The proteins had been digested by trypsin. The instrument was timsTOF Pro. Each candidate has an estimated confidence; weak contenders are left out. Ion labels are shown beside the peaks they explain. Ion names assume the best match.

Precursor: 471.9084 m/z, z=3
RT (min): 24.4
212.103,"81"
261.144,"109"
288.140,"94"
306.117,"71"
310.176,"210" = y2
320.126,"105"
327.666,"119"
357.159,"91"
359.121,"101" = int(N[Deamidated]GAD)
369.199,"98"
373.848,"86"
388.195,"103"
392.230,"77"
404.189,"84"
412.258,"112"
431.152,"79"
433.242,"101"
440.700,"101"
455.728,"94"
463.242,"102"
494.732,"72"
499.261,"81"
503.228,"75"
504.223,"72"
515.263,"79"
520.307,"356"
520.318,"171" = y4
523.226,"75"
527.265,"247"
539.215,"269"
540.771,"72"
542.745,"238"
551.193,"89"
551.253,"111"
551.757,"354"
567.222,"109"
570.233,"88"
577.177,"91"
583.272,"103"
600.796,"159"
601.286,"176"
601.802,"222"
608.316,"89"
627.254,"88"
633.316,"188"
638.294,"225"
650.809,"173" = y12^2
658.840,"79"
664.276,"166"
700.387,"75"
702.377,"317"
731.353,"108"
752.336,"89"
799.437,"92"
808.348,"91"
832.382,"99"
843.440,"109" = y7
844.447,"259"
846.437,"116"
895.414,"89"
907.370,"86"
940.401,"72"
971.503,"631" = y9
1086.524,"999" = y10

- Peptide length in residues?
  It has 13 residues.

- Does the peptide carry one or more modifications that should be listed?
  Yes, the following: deamidation on N4.

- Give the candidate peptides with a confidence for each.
  IDVN[Deamidated]GADAHPLYK
Estimated confidence: probable